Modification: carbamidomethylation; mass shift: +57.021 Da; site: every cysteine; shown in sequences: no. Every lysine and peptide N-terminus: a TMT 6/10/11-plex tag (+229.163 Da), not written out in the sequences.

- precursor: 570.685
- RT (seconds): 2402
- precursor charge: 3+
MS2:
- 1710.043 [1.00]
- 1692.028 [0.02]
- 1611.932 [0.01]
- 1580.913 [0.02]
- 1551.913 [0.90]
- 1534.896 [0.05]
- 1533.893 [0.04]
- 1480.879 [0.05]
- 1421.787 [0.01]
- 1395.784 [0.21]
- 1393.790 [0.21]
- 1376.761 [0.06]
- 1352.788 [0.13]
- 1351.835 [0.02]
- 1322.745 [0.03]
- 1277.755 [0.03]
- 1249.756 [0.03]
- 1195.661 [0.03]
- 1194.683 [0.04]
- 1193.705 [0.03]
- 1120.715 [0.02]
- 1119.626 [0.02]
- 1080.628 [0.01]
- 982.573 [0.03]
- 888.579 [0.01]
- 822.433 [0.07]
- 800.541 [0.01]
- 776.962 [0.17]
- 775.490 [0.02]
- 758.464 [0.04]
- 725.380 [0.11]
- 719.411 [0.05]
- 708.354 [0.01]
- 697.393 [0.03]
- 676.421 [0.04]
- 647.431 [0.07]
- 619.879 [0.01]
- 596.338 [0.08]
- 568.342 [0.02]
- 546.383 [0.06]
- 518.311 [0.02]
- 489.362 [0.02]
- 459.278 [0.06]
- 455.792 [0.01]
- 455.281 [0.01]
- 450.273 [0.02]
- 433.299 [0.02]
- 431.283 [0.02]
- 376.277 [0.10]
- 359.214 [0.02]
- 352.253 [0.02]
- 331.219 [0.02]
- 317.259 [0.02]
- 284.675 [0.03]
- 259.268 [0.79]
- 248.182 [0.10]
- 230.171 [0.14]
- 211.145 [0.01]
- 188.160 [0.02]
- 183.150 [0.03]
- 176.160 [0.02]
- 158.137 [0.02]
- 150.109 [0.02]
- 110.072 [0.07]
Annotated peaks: precursor at 1710.043; intact tag at 230.171; y1 at 376.277; y8²⁺ at 676.421; a7 at 1249.756; b7 at 1277.755; b1 at 359.214; y2 at 433.299; y8 at 1351.835; a1 at 331.219; y7²⁺ at 619.879
Proposed sequence: EISKPIEGK + a sodium ion in place of a proton (+21.982 Da) (site open) (toss-up, 40%)
Observed mass: 1709.033 Da

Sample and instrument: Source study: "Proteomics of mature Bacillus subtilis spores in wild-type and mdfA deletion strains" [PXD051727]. Sampled organism(s): Bacillus subtilis PY79. Sample details: strain: PY79; material: mature spores; extract: high pH reversed-phase peptide fraction; fraction: 4. The proteins had been digested by trypsin. The peptides were measured on Orbitrap Fusion.